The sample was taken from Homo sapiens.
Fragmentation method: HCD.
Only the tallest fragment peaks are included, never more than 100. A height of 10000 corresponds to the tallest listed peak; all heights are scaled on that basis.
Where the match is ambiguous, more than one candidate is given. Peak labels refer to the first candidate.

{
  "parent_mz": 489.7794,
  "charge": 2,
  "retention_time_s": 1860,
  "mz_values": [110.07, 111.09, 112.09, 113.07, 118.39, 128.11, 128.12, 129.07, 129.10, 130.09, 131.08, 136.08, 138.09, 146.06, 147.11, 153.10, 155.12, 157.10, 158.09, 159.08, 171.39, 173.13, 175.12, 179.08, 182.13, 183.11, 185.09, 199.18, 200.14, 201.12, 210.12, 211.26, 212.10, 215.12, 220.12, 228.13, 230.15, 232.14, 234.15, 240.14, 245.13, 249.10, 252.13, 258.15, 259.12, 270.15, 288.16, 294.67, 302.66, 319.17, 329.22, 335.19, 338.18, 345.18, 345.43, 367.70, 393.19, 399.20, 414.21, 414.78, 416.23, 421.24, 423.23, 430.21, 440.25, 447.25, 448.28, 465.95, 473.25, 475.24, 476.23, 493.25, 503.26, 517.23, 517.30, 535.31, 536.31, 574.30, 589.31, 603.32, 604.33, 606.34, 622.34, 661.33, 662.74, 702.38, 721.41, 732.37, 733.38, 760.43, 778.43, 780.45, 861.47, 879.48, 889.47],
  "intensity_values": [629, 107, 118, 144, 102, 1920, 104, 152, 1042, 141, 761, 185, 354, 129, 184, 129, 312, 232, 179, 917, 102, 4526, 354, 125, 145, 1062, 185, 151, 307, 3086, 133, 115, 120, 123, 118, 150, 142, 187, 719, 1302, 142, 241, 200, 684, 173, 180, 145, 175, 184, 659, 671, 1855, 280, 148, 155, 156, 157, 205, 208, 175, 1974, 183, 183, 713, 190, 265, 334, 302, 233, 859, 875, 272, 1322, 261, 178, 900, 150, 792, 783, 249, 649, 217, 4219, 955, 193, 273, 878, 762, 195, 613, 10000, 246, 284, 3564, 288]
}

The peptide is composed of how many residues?
The peptide has 10 residues.

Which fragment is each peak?
147.11 y1; 234.15 y2; 335.19 y3; 448.28 y4; 535.31 y5; 622.34 y6; 721.41 y7; 778.43 y8; 879.48 y9; 440.25 y9 2+; 201.12 b2; 258.15 b3; 129.10 y1-H2O; 130.09 y1-NH3; 517.30 y5-H2O; 604.33 y6-H2O; 760.43 y8-H2O; 861.47 y9-H2O; 183.11 b2-H2O; 240.14 b3-H2O; 173.13 a2; 230.15 a3; 131.08 int TG-CO; 157.10 int GV; 159.08 int TG; 270.15 int SSL-H2O; 288.16 int SSL; 345.18 int TGVS

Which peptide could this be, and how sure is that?
  VTGVSSLTSK (99%)

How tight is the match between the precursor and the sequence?
Theory gives m/z 489.7769; the error is then +5.0 ppm.

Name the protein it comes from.
N-terminal kinase-like protein (SCYL1, Q96KG9), residues 574 to 583.

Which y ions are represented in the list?
y1, y2, y3, y4, y5, y6, y7, y8 and y9.